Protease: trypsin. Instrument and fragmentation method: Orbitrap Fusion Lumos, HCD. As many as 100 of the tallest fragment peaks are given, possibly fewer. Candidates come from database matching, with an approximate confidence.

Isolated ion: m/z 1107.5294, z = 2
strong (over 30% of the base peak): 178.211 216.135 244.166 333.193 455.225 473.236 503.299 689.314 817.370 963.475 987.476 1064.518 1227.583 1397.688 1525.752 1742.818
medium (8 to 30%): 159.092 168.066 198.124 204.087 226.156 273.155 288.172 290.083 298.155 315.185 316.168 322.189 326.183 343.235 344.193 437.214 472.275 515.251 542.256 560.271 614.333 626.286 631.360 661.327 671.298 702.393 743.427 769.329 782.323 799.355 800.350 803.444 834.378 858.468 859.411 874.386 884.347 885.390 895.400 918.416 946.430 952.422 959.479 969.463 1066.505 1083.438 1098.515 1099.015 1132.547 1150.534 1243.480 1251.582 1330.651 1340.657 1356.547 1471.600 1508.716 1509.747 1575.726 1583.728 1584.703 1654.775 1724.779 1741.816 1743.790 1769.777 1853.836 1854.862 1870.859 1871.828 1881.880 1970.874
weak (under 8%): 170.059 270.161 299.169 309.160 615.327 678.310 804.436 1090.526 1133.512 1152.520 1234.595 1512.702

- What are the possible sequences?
  AGSKESEQGLYTC[+57.0215]TAQGIWK
Estimated probability: 99%

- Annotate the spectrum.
  * 333.19 = y2
* 503.30 = y4
* 631.36 = y5
* 702.39 = y6
* 803.44 = y7
* 963.48 = y8
* 1064.52 = y9
* 1227.58 = y10
* 1340.66 = y11
* 1397.69 = y12
* 1525.75 = y13
* 1654.78 = y14
* 1741.82 = y15
* 1870.86 = y16
* 344.19 = b4
* 473.24 = b5
* 560.27 = b6
* 689.31 = b7
* 817.37 = b8
* 874.39 = b9
* 987.48 = b10
* 1150.53 = b11
* 1251.58 = b12
* 626.29 = b12 2+
* 1583.73 = b15
* 1881.88 = b18
* 315.19 = y2-H2O
* 316.17 = y2-NH3
* 614.33 = y5-NH3
* 946.43 = y8-NH3
* 1508.72 = y13-NH3
* 1724.78 = y15-NH3
* 1853.84 = y16-NH3
* 326.18 = b4-H2O
* 455.23 = b5-H2O
* 542.26 = b6-H2O
* 671.30 = b7-H2O
* 799.36 = b8-H2O
* 800.35 = b8-NH3
* 969.46 = b10-H2O
* 1132.55 = b11-H2O
* 1133.51 = b11-NH3
* 959.48 = a10
* 1098.52 = prec-H2O 2+
* 1099.02 = prec-NH3 2+
* 198.12 = internal SK-H2O
* 216.14 = internal SK
* 273.16 = internal GSK
* 299.17 = internal QGL
* 159.09 = immonium W
* 1742.82 = y15 isotope
Looks chimeric with: KC[+57.0215]SYTEDAQC[+57.0215]IDGTIEVPK/2 at m/z 1107.51, with y2 244.17, y3 343.24, y4 472.28, y7 743.43, b7 884.35, b9 1083.44, b10 1243.48